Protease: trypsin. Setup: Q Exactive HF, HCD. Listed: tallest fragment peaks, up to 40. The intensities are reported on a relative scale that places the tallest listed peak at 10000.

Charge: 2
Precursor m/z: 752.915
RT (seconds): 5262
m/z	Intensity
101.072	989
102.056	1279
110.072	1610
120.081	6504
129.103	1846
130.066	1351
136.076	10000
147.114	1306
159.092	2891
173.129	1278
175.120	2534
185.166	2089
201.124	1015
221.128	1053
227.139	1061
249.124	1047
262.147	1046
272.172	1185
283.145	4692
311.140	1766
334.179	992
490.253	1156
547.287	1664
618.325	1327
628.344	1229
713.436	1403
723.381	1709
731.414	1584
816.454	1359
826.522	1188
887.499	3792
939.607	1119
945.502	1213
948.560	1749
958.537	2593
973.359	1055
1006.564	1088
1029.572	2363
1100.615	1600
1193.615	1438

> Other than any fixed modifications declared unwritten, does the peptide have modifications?
No, none to report.

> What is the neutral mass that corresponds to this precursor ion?
In daltons, 1503.815, from (m/z − 1.00728) × 2.

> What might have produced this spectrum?
GLYAAAAGVLAGVESR (prob. 99%)

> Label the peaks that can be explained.
y1+	175.12
y2+	262.15
y4+	490.25
y7+	731.41
y11+	1029.57
y12+	1100.62
b3+	334.18
b6+	547.29
b7+	618.33
b10+	887.50
b11+	958.54
imm E	102.06
imm Y	136.08

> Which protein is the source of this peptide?
28S rRNA (cytosine-C(5))-methyltransferase (NSUN5, Q96P11), residues 2 to 17.

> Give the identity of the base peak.
Peak m/z 136.076 -> imm Y: the immonium ion of tyrosine.

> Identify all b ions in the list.
b3, b6, b7, b10 and b11.